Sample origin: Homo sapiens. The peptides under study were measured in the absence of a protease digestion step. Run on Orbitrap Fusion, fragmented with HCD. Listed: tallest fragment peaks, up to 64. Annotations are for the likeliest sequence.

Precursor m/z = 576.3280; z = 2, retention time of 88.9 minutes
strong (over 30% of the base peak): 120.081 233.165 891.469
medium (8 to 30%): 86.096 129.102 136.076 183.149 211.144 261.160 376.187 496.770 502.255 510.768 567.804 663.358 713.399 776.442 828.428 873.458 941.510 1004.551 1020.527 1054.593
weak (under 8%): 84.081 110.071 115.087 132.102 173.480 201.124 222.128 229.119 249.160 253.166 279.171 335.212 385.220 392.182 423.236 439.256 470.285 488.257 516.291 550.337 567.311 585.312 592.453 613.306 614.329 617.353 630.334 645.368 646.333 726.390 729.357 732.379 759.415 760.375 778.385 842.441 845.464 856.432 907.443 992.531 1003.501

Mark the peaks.
550.337: y4 | 713.399: y5 +Y | 828.428: y6 +D | 941.510: y7 +L | 1054.593: y8 +L | 211.144: b2 +PL | 439.256: b4 +LD | 183.149: a2 | 392.182: internal LDY | 86.096: immonium L/I | 136.076: immonium Y

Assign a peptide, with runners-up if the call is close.
PLLDYIYRV [confident, 99%]
Probably co-isolated: FLDLRNNFL, charge 2, m/z 576.32; its peaks: 132.102: y1 | 261.160: b2 | 279.171: y2 | 376.187: b3 | 663.358: y5 | 759.415: b6 | 776.442: y6 | 873.458: b7 | 891.469: y7 | 1004.551: y8 | 1020.527: b8